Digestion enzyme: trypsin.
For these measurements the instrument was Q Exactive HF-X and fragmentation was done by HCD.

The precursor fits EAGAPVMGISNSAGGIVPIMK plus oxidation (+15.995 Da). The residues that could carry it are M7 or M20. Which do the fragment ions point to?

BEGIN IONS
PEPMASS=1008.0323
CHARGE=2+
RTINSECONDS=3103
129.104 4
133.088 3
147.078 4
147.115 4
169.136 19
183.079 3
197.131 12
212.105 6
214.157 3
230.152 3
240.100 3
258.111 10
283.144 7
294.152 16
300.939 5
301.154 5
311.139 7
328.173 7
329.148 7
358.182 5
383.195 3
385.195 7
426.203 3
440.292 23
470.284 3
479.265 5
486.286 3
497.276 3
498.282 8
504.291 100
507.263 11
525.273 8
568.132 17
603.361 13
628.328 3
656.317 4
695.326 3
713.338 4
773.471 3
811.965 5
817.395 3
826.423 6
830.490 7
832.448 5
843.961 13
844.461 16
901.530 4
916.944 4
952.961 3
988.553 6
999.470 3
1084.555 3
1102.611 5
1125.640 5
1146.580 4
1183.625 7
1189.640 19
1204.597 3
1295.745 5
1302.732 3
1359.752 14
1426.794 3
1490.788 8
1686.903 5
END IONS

Agreement with y2+ at 294.152, y4+ at 504.291 and y12+ at 1189.640 is found for M20 but not for M7. The modified residue is M20: EAGAPVMGISNSAGGIVPIM[+15.9949]K.

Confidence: 0.99
Annotated peaks: 147.115 -> y1+; 294.152 -> y2+; 504.291 -> y4+; 603.361 -> y5+; 773.471 -> y7+; 830.490 -> y8+; 901.530 -> y9+; 988.553 -> y10+; 1102.611 -> y11+; 1189.640 -> y12+; 1302.732 -> y13+; 1359.752 -> y14+; 1490.788 -> y15+; 1686.903 -> y17+; 843.961 -> y17++; 258.111 -> b3+; 329.148 -> b4+; 426.203 -> b5+; 525.273 -> b6+; 656.317 -> b7+; 713.338 -> b8+; 826.423 -> b9+; 129.104 -> y1-H2O+; 230.152 -> y2-CH4SO+; 440.292 -> y4-CH4SO+; 1125.640 -> y12-CH4SO+; 1295.745 -> y14-CH4SO+; 1426.794 -> y15-CH4SO+; 811.965 -> y17-CH4SO++; 183.079 -> b2-H2O+; 240.100 -> b3-H2O+; 311.139 -> b4-H2O+; 507.263 -> b6-H2O+; 695.326 -> b8-H2O+; 301.154 -> a4+; 497.276 -> a6+; 169.136 -> internal-PV-CO; 197.131 -> internal-PV; 328.173 -> internal-PVM; 358.182 -> internal-PIM[+15.9949]; 385.195 -> internal-PVMG; 498.282 -> internal-PVMGI; 844.461 -> y17++ iso1